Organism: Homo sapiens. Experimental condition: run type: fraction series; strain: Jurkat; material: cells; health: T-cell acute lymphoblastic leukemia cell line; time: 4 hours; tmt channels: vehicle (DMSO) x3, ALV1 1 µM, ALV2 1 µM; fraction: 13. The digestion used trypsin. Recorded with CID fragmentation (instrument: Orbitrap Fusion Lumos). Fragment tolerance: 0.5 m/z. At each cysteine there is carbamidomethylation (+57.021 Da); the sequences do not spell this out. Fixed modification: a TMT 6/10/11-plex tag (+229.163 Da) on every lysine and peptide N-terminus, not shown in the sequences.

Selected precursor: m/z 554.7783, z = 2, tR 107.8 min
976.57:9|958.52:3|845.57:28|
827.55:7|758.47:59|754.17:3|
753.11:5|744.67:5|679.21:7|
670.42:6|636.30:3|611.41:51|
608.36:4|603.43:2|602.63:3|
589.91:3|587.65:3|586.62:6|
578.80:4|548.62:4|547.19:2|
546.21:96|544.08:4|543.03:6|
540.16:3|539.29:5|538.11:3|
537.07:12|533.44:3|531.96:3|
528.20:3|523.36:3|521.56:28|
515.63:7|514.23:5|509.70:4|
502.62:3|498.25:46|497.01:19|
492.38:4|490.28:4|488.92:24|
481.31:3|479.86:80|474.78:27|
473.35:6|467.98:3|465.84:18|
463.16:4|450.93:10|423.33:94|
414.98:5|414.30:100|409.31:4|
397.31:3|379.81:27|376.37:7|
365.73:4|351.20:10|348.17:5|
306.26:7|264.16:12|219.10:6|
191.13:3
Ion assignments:
264.16	y2
351.20	y3
379.81	b4++
423.33	b5++
488.92	b6++
498.25	y4
546.21	p-H2O++
611.41	b3 or y5
758.47	b4
827.55	b5-H2O
845.57	b5
958.52	b6-H2O
976.57	b6
Peptide call: MHIFSMN
Posterior probability: 85%
Calculated mass: 1107.5408 Da
Intensity explained: 50%
Bonds covered: 4 of 6
Protein match: SUMO-activating enzyme subunit 2 (UBA2, Q9UBT2)
Position in protein: 363-369
Measured neutral mass: 1107.542 Da
Peptide ends: one end was not made by the enzyme